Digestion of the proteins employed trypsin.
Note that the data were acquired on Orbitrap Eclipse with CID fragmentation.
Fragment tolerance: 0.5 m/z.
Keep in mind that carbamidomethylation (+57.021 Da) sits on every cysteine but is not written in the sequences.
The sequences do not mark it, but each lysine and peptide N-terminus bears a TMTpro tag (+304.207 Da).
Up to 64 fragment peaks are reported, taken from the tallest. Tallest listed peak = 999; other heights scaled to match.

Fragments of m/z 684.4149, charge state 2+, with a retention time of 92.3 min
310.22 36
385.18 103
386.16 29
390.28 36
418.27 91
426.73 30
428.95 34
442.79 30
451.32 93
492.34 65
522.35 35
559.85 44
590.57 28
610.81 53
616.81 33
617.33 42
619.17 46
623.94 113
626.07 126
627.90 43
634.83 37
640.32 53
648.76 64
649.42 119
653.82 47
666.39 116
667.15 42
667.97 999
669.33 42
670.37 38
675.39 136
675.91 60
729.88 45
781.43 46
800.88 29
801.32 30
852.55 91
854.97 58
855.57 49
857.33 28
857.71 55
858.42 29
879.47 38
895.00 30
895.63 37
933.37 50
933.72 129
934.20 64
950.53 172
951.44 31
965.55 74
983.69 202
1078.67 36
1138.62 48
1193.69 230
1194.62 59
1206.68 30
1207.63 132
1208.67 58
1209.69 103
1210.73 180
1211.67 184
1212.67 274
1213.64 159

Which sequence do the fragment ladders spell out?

The precursor ion at m/z 684.4149 carries charge 2+, so its neutral mass is 1366.815 Da.

b ladder, read from the N-terminal end, beginning with a proton (1.007):
b1 418.27: +417.26 = L/I with the terminal +304.21
b? 781.43: +363.16 = an open gap
b? 852.55: +71.12 = A
b? 965.55: +113.00 = L/I
b? 1078.67: +113.12 = L/I
b? 1193.69: +115.02 = D
The gap from the last b ion to the whole peptide (MH+, less water) is 156.12, which corresponds to R

So far the sequence reads L[gap 363.16]ALLDR, with masses in place of the unread parts. L is written for L/I.

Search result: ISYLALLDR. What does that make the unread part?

Gap 363.16 -> SYL (363.179)
The peptide's calculated mass is 1366.814 Da.

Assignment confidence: 0.99
Identified fragments: 385.18 [y3-H2O], 390.28 [a1], 418.27 [b1], 640.32 [a3], 675.39 [prec-H2O^2], 781.43 [b4], 852.55 [b5], 950.53 [y8], 951.44 [y8+i], 965.55 [b6], 1078.67 [b7], 1193.69 [b8], 1194.62 [b8+i]